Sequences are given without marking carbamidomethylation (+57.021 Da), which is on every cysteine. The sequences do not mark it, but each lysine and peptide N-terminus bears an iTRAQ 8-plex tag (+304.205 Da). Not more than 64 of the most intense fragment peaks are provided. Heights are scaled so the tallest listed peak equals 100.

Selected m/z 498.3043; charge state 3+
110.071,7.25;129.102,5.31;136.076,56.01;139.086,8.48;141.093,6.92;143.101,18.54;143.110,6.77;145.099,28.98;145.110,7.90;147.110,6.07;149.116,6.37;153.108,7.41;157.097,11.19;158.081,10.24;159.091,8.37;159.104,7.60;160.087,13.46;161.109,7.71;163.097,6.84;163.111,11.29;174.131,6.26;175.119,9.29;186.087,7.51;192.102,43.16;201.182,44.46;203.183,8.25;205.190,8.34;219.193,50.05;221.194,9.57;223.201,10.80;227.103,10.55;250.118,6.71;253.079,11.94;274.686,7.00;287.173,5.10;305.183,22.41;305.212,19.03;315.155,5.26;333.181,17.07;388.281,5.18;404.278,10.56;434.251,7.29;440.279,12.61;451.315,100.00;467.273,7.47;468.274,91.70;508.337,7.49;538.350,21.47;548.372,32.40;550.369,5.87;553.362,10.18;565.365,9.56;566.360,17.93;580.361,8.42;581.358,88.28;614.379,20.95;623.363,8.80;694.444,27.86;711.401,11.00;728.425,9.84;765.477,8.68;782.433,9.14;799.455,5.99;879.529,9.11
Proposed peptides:
1) YILANYK [uncertain, 50%]
2) YIIANYK [uncertain, 50%]
These differ only by I and L, which have the same mass.
Neutral mass: 1491.891 Da
Fragment assignments under the best match:
451.315 → y1
468.274 → b1
581.358 → b2
136.076 → imm. Y
694.444 → b3
614.379 → y2
305.212 → tag ion
440.279 → a1
711.401 → y3-NH3
553.362 → a2
728.425 → y3
782.433 → y4-NH3
879.529 → b5
765.477 → b4
186.087 → internal AN
799.455 → y4

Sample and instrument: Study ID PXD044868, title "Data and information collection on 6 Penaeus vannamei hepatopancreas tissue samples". The sample was obtained from Penaeus vannamei. Experimental condition: material: hepatopancreas; treatment: white spot syndrome virus infection; time: 12 h post infection. The enzyme used for digestion was trypsin. Measurements were performed with Q Exactive HF as the instrument.